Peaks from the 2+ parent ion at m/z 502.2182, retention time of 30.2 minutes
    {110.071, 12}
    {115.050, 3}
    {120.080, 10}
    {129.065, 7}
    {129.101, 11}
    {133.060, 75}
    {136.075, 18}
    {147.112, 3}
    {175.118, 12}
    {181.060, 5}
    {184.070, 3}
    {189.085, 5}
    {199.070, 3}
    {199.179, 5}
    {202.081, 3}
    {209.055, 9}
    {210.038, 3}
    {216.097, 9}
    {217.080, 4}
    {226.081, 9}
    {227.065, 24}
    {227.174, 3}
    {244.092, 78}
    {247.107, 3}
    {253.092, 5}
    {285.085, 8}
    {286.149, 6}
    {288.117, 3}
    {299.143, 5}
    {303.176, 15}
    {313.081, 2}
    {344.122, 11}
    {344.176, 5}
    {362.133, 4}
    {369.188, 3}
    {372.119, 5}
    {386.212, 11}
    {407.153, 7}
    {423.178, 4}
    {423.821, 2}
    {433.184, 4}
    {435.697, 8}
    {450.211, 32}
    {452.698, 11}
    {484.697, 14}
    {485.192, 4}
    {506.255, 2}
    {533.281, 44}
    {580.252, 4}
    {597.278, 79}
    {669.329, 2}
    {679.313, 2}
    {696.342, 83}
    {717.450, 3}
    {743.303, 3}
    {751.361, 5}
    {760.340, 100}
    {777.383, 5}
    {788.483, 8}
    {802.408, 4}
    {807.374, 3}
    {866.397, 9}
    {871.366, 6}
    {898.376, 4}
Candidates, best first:
#1 DQYFM(+15.99)QR | 99%
Chemical formula: C43H62N12O14S; Precursor error: -1.1 ppm; Share of listed intensity explained: 65%; Backbone bonds with an ion: 5 of 6; Residues the ladder does not order: D1-Q2
Fragment assignments:
m/z 120.08: Imm-F
m/z 136.08: Imm-Y
m/z 175.12: y1
m/z 216.10: a2
m/z 226.08: b2-H2O
m/z 227.07: b2-NH3
m/z 244.09: b2
m/z 286.15: y2-NH3
m/z 299.14: y4²⁺
m/z 303.18: y2
m/z 386.21: y3-CH4SO
m/z 407.15: b3
m/z 433.18: y3-NH3
m/z 450.21: y3
m/z 533.28: y4-CH4SO
m/z 580.25: y4-NH3
m/z 597.28: y4
m/z 696.34: y5-CH4SO
m/z 760.34: y5
m/z 871.37: y6-NH3

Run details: The sample originates from Homo sapiens. Enzyme: trypsin. Fragmentation mode: HCD.